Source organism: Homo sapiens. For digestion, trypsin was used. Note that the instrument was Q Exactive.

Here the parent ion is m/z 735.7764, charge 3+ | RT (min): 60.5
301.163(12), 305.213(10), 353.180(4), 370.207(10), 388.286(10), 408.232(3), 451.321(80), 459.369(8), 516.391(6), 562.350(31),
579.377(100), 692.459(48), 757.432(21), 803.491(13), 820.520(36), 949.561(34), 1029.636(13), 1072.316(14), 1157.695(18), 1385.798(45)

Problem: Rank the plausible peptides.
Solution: (tmtpro)-VRQLVEQVEQIQK(tmtpro)
P(correct): 0.99
Other possibilities: none

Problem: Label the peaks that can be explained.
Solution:
- 305.21: intact tag
- 370.21: int. QIQ
- 451.32: y1+
- 562.35: y2-NH3+
- 579.38: y2+
- 692.46: y3+
- 757.43: b10++
- 803.49: y4-NH3+
- 820.52: y4+
- 949.56: y5+
- 1029.64: b6+
- 1157.70: b7+
- 1385.80: b9+

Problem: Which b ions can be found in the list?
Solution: b6, b7, b9 and b10.

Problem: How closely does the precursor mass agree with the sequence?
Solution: Theoretical m/z 735.7785; mass error -2.9 ppm.

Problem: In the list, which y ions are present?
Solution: y1, y2, y3, y4 and y5.

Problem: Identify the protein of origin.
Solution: Transmembrane emp24 domain-containing protein 9 (TMED9, Q9BVK6), residues 168 to 180.